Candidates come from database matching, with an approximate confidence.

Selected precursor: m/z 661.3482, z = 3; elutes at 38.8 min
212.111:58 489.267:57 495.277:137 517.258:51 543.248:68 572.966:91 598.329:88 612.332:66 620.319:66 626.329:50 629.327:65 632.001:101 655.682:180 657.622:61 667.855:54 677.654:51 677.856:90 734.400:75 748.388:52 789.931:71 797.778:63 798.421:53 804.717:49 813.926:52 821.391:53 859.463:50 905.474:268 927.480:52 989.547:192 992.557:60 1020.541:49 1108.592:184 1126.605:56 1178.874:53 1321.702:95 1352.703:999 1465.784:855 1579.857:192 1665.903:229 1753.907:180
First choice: ATGSSILPEHPGFQSGRIK
Conf.: highly likely, 90%
Competing matches: none
Theoretical neutral mass: 1981.0381 Da; Error: -7.7 ppm; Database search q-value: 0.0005; Neutral mass: 1981.023 Da; Stretches of unproven order: A1-T2, G3-S4, P8-E9, P11-K19
Fragment matches:
a6+ 489.267
y9++ 495.277
b6+ 517.258
b7-H2O+ 612.332
y14++ 789.931
y17++ 905.474
y9+ 989.547
y10-H2O+ 1108.592
y10+ 1126.605
y12+ 1352.703
y13+ 1465.784
y15+ 1665.903

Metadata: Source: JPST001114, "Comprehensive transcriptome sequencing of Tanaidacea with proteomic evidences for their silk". The material is from Zeuxo ezoensis. Enzymatic digestion was performed using trypsin. The spectra were recorded on timsTOF Pro.